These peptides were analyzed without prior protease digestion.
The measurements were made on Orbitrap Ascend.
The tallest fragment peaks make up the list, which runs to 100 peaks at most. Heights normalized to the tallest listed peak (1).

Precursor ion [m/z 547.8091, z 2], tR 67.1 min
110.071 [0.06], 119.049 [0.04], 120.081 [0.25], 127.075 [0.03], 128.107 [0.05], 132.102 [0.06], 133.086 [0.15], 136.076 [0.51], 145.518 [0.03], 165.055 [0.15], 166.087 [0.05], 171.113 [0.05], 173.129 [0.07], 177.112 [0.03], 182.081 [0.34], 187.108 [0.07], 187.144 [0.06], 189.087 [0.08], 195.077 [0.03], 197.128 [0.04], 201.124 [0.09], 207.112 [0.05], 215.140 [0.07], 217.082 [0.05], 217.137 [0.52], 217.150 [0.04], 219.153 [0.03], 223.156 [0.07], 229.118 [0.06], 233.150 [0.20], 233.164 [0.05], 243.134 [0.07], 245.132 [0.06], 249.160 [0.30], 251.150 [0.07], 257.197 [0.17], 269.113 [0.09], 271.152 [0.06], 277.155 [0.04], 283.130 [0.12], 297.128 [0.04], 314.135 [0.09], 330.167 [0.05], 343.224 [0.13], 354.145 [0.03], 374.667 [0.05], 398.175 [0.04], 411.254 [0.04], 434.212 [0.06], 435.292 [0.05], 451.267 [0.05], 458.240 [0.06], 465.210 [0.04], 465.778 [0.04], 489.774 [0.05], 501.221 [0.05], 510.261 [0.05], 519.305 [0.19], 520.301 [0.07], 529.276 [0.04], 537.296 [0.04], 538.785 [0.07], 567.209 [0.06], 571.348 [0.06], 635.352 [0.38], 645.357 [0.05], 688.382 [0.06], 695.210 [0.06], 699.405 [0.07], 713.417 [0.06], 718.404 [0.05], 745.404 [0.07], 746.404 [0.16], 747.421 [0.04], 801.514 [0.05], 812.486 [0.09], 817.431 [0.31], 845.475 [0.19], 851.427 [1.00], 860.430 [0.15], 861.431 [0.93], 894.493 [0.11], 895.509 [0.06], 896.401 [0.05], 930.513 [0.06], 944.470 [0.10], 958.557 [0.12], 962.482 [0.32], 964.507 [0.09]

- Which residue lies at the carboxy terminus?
  That is tyrosine (Y).

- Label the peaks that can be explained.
  182.081: y(1); 283.130: y(2); 894.493: y(7); 201.124: b(2); 330.167: b(3); 571.348: b(5); 699.405: b(6); 812.486: b(7); 173.129: a(2); 136.076: imm. Y

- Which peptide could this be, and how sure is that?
  VTEKLQLTY (98%)

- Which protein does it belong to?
  Integrin alpha-9 (ITGA9, Q13797), residues 542 to 550.

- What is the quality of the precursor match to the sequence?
  Calculated m/z 547.8082 implies an error of +1.6 ppm.

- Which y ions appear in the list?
  y1, y2 and y7.